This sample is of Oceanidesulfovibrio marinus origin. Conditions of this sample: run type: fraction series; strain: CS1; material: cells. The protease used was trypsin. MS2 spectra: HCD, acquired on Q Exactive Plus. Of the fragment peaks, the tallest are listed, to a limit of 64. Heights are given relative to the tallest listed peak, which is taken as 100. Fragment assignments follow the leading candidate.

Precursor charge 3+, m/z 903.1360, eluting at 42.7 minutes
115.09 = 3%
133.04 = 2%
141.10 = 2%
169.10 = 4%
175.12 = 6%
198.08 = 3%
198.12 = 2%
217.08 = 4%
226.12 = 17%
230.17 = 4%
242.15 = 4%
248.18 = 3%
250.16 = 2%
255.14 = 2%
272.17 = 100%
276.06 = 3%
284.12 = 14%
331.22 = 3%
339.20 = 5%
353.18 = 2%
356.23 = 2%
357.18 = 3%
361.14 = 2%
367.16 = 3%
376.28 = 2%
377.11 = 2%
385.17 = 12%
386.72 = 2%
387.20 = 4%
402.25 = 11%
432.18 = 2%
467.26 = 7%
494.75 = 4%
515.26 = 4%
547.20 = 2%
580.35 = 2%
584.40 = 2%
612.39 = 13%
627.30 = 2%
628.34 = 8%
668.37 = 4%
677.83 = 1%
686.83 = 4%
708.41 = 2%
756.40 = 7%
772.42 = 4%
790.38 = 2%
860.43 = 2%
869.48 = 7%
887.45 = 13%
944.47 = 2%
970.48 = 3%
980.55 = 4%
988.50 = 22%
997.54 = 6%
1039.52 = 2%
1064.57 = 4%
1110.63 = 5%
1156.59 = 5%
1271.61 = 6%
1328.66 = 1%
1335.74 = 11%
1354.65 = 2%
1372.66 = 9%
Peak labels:
immonium C(cam): 133.04
internal AP-CO: 141.10
internal AP: 169.10
y1+: 175.12
internal PQ-CO: 198.12
internal DT: 217.08
internal PQ: 226.12
intact tag: 230.17
internal QL: 242.15
y2-NH3+: 255.14
y2+: 272.17
internal C[Carbamidomethyl]D: 276.06
internal PAD: 284.12
b1+: 331.22
internal PQL: 339.20
internal LQD: 357.18
internal C[Carbamidomethyl]DT: 377.11
internal DTPA: 385.17
y3+: 387.20
b2+: 402.25
internal PQLQ: 467.26
y4+: 515.26
internal PQLQL: 580.35
a4+: 584.40
b4+: 612.39
y5+: 628.34
y11++: 668.37
y6+: 756.40
b5+: 772.42
y7+: 869.48
b6+: 887.45
b7-H2O+: 970.48
b7+: 988.50
y8+: 997.54
y9+: 1110.63
b9+: 1156.59
b10+: 1271.61
y11+: 1335.74
b11-H2O+: 1354.65
b11+: 1372.66
Candidate peptides:
  [TMT6plex]-TAPIC[Carbamidomethyl]DTPADTPQLQLQLQDPR: 99%
PTMs: a TMT 6/10/11-plex tag on the N-terminus and carbamidomethylation on C5
Formula: C113[13C]4H192N31[15N]O39S
Theoretical neutral mass: 2706.3850 Da
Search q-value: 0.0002
From protein: DNA mismatch repair protein MutS (E8L03_06125, A0ABX6NDX3)
Taxon: Oceanidesulfovibrio marinus
Measured neutral mass: 2706.386 Da
Order not shown by the fragments: P3-I4, P8-A9, P12-Q13